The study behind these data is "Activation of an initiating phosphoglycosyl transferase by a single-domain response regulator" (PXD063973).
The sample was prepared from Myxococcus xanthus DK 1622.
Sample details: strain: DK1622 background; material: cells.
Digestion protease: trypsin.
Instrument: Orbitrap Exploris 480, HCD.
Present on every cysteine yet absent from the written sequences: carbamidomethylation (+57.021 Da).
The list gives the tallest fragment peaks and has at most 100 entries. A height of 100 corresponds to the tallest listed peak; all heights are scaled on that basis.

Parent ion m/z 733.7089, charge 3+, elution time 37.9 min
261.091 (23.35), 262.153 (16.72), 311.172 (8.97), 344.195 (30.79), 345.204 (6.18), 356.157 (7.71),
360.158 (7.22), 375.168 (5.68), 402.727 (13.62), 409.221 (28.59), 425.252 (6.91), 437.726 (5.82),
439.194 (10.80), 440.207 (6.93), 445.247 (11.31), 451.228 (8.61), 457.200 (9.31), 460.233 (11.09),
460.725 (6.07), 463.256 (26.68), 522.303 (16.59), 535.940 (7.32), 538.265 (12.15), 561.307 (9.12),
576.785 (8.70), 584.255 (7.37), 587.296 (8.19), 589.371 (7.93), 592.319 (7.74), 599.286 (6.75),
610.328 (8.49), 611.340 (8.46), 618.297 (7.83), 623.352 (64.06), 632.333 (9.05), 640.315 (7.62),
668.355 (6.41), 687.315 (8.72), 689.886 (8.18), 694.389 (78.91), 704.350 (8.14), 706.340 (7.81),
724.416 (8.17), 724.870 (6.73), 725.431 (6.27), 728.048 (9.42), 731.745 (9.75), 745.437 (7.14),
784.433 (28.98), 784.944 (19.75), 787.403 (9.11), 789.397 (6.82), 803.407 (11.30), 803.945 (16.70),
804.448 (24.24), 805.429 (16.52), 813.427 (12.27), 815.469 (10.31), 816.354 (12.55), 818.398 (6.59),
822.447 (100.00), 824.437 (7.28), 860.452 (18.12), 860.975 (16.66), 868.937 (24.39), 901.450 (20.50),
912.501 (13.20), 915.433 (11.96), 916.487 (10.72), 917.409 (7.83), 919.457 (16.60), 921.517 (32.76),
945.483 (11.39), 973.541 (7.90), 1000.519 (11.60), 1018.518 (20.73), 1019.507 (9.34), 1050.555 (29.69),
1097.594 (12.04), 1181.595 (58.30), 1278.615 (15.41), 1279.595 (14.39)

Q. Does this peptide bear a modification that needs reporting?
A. Negative.

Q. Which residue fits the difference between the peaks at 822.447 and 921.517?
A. The difference is 99.070, which corresponds to valine (V), residue mass 99.068.

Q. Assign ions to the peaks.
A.
y2 262.153
y3 409.221
y4 522.303
y5 623.352
y6 694.389
y7 822.447
y8 921.517
y9 1050.555
y10 1181.595
y16++ 868.937
b4 463.256
b7 704.350
b8 818.398
b9 919.457
b10 1018.518
b12 1278.615
y7-H2O 804.448
y7-NH3 805.429
y7-H2O++ 402.727
y11-NH3++ 632.333
b3-H2O 344.195
b4-H2O 445.247
b9-H2O 901.450
b10-H2O 1000.519
ME internal 261.091
PGSN internal 356.157
VME internal 360.158

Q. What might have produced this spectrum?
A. FTITPGSNTVMEVQATLFSR - 99%